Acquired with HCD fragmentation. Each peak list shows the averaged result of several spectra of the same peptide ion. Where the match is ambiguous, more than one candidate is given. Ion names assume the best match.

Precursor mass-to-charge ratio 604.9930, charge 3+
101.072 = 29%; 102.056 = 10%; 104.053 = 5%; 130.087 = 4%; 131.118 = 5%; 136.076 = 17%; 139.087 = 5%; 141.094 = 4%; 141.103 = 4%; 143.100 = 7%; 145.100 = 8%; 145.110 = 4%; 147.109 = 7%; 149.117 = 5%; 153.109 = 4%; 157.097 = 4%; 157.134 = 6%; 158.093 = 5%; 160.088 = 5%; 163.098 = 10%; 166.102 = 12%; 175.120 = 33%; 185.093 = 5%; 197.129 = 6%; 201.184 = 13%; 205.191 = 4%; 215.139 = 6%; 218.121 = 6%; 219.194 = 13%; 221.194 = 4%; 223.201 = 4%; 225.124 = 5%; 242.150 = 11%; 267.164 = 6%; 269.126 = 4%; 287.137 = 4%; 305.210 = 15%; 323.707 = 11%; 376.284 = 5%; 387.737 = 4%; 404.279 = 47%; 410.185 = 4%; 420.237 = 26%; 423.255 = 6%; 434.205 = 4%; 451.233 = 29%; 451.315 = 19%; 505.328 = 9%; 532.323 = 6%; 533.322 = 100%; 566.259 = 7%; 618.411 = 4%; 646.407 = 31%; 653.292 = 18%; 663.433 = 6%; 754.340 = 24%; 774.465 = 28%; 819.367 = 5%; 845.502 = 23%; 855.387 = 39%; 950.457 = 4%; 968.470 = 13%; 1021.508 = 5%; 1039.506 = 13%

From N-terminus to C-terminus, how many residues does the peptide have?
The peptide has 13 residues.

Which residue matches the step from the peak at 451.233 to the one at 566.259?
A residue mass of 115.027, that of aspartate (D), matches the observed gap of 115.026.

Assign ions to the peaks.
[(175.12, "y1"), (451.23, "y3"), (566.26, "y4"), (653.29, "y5"), (754.34, "y6"), (855.39, "y7"), (968.47, "y8"), (1039.51, "y9"), (404.28, "b1"), (533.32, "b2"), (646.41, "b3"), (774.47, "b4"), (845.50, "b5"), (158.09, "y1-NH3"), (287.14, "y2-NH3"), (434.21, "y3-NH3"), (950.46, "y8-H2O"), (1021.51, "y9-H2O"), (376.28, "a1"), (505.33, "a2"), (618.41, "a3"), (197.13, "int LT-H2O"), (215.14, "int LT"), (242.15, "int LQ"), (101.07, "Imm-Q"), (102.06, "Imm-E"), (305.21, "whole tag")]

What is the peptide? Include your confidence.
[+304.2054]-VELQALTTSDFER (firm)

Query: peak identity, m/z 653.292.
m/z 653.292 is due to y5, that is, the last 5 residues (SDFER), charge 1+.

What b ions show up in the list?
b1, b2, b3, b4 and b5.

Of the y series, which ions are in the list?
y1, y3, y4, y5, y6, y7, y8 and y9.